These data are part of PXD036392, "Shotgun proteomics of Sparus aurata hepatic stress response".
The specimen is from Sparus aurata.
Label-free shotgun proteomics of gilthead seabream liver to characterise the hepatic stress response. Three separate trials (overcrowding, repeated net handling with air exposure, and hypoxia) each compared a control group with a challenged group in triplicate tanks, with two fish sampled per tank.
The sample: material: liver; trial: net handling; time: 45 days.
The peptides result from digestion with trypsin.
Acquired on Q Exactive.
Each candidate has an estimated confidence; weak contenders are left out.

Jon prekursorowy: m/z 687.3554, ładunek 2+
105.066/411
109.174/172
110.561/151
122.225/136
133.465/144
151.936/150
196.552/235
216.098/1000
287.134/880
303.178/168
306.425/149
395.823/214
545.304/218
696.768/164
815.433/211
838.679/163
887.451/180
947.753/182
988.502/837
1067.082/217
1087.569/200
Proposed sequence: SQAVTQDVLEQR (99%)
Formula: C56H96N18O22; Calculated mass: 1372.6947 Da; Share of listed intensity explained: 56%; From protein: Collagen type VI alpha 1 chain (COL6A1, A0A671YMN1); Location: 864-875; Protein's organism: Sparus aurata
Fragment matches:
y2	303.178
y4	545.304
y7	887.451
y8	988.502
y9	1087.569
b2	216.098
b3	287.134